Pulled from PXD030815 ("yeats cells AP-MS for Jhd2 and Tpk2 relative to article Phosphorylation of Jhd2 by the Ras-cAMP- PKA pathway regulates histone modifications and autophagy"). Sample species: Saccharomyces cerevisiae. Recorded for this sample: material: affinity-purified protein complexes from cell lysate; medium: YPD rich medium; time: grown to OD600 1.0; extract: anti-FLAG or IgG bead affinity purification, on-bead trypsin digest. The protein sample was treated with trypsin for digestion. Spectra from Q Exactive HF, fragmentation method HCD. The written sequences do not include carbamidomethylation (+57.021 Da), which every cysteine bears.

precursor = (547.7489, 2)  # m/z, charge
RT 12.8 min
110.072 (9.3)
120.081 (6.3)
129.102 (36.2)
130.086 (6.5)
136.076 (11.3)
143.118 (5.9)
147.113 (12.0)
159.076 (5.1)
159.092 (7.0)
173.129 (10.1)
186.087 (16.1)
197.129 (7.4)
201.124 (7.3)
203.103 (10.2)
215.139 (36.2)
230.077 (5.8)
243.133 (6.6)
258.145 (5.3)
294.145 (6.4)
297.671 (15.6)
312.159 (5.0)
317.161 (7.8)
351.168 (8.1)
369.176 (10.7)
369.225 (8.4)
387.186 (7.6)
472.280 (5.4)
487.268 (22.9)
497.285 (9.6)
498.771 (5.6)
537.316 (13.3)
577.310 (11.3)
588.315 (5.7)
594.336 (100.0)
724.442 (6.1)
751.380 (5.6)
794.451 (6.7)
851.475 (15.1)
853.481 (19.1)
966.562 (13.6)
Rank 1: NDNYTPGWK (confidence 90%)
Modified residues: none; Calculated mass: 1093.4829 Da; Error: +0.3 ppm; Bond coverage: 5 of 8; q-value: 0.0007; Order not fixed by the main ion series: N1-D2, P6-W8
Annotation: 147.113 is y1; 487.268 is y4; 588.315 is y5; 751.380 is y6; 230.077 is b2; 129.102 is y1-H2O; 130.086 is y1-NH3; 136.076 is imm. Y; 159.092 is imm. W